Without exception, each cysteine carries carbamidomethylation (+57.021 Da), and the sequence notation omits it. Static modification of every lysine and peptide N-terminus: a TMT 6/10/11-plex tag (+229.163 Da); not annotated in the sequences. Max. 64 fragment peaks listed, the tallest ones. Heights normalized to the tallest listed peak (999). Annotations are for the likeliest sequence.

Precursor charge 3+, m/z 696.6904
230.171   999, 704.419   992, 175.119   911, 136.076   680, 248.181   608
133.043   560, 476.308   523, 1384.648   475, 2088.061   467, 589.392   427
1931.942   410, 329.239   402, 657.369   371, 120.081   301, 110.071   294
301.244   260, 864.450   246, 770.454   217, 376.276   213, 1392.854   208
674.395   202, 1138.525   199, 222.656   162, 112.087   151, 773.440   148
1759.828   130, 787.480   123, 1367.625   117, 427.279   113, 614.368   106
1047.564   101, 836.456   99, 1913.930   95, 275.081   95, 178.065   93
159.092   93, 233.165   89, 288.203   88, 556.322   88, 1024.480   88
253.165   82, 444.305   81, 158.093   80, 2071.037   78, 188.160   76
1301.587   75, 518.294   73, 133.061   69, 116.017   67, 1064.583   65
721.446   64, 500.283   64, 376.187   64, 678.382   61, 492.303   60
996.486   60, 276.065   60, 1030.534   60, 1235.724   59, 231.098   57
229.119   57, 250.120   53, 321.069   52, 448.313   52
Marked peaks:
cleaved tag	230.17
b4	704.42
y1	175.12
Y immonium	136.08
C(cam) immonium	133.04
b2	476.31
y10	1384.65
precursor	2088.06
b3	589.39
b1	329.24
y5-NH3	657.37
F immonium	120.08
a1	301.24
b5	864.45
y6-NH3	770.45
y5	674.40
b7	1138.53
y3++	222.66
R-NH3 immonium	112.09
y13	1759.83
y6	787.48
y10-NH3	1367.63
y3-NH3	427.28
y8-NH3	1047.56
a5	836.46
int(CN)	275.08
y4-NH3	556.32
b6	1024.48
y3	444.31
y1-NH3	158.09
b8	1301.59
y8	1064.58
int(TELR)	500.28
int(FLD)	376.19
a6	996.49
int(DC)	276.07
int(TE)	231.10
int(LD)	229.12
int(CC)	321.07
a2	448.31
Proposed peptide: VFLDCCNYITELRR - very strong
Mods: only the fixed ones; Precursor error: -0.1 ppm; Explained intensity: 76%; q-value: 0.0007; Protein match: Complement C3 (C3, P01024); Taxon: Homo sapiens; Order taken from the database: T10-E11, L12-R13

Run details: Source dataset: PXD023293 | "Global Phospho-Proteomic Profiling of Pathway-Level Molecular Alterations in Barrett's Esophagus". The analysed material came from Homo sapiens. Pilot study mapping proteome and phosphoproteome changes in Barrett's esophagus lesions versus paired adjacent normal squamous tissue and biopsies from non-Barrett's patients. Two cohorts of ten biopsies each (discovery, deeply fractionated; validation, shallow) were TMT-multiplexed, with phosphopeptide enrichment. Sample conditions: material: esophageal biopsy; multiplexed: Barrett's esophagus, paired adjacent normal and non-Barrett's control biopsies. Cleaved with trypsin. Data acquired on Q Exactive HF-X. Fragments with a clear isotope pattern were recalculated as singly charged ions.